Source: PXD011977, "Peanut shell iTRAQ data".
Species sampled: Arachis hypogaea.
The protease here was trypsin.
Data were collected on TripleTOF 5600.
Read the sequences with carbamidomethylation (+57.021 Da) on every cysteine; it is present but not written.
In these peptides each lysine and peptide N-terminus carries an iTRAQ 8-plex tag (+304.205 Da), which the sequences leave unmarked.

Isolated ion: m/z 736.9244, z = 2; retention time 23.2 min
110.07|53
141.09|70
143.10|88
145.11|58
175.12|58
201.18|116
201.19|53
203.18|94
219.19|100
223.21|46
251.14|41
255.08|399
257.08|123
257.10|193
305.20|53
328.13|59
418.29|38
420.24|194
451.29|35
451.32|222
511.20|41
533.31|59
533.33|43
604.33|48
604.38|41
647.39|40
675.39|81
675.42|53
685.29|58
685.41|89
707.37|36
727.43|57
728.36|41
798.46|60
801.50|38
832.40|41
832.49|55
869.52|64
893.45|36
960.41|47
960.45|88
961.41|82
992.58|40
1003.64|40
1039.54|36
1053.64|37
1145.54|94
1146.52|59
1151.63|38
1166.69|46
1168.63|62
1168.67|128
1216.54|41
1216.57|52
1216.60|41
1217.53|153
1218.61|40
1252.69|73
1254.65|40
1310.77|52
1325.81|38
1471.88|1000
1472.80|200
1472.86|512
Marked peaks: [(451.32, "y1"), (727.43, "y3"), (798.46, "y4"), (869.52, "y5"), (1053.64, "y7"), (420.24, "b1"), (533.33, "b2"), (675.39, "b4"), (1472.86, "parent")]
Likeliest peptide: DLAAAFEK
Conf.: very likely
Other possibilities: nothing close
Modified residues: only the fixed ones
Elemental formula: C53[13C]14H109N15[15N]2O19
Theoretical neutral mass: 1471.8496 Da
Intensity explained: 21%
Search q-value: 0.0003
Measured neutral mass: 1471.834 Da